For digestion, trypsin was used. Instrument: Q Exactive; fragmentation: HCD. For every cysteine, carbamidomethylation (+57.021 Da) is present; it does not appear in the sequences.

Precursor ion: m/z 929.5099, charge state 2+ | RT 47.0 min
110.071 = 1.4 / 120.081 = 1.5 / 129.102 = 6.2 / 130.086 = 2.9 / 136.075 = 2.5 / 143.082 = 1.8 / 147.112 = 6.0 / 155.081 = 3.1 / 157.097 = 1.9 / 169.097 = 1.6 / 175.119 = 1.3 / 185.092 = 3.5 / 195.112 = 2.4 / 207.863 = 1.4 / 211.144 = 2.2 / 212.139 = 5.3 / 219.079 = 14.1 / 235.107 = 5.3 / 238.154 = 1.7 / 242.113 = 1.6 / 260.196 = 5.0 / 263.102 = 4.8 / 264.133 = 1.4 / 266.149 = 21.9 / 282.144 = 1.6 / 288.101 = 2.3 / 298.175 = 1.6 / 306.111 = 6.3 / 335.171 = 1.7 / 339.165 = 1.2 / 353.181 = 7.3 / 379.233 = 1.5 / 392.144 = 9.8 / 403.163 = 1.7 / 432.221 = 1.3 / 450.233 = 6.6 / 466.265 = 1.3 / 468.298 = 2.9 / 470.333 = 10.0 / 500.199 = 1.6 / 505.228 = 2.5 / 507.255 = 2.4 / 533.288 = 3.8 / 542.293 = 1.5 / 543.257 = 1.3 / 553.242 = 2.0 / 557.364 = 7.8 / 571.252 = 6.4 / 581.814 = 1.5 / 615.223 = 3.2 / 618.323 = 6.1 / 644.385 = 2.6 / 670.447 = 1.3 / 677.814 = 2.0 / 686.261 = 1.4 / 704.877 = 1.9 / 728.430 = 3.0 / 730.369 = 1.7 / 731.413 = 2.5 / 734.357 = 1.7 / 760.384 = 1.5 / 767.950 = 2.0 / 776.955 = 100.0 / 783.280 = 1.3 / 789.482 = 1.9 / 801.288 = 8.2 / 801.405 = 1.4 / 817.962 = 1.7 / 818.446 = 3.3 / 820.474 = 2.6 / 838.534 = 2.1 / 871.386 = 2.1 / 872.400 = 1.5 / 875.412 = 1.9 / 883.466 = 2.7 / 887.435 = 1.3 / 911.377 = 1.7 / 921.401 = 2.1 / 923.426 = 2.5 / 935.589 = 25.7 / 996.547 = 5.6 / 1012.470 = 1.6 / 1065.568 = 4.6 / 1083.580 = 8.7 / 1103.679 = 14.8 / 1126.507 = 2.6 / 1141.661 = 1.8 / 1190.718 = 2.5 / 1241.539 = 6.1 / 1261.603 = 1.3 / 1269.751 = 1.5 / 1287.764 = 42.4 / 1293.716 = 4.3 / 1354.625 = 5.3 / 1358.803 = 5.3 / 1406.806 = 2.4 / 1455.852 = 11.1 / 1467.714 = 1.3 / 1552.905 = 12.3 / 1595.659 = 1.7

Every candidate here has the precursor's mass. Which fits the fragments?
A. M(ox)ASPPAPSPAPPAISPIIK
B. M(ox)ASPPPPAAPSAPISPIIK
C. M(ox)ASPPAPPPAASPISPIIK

A fits best.

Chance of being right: 0.99
Peak labels:
ion	m/z
y1-18	129.102
y1-17	130.086
y1	147.112
b2-64	155.081
internal-SP-28	157.097
internal-PA	169.097
internal-SP	185.092
internal-PP	195.112
internal-PI	211.144
b2	219.079
b3-64	242.113
y2	260.196
internal-SPP-18	264.133
internal-PPA	266.149
internal-SPP	282.144
b3-18	288.101
internal-ISP	298.175
b3	306.111
b4-64	339.165
internal-ASPP	353.181
internal-PPAI	379.233
b4	403.163
internal-PPAPS	450.233
internal-PPAIS	466.265
y9(2+)	468.298
y4	470.333
b6-64	507.255
a6	543.257
b6-18	553.242
y5	557.364
b6	571.252
y13(2+)	644.385
y6	670.447
y15(2+)	728.430
y16-18(2+)	767.950
y16(2+)	776.955
y17(2+)	820.474
y8	838.534
b10	923.426
y9	935.589
y11	1103.679
y12	1190.718
y13-18	1269.751
y13	1287.764
y14	1358.803
y15	1455.852
b16-18	1467.714
y16	1552.905
Likely also present: DFEIIDNHDYSYTVK, charge 2, m/z 929.93; its peaks: b2 263.102, b3 392.144, b4 505.228, y6 760.384, y7 875.412, y8 1012.470, y9 1126.507, y10 1241.539, y11 1354.625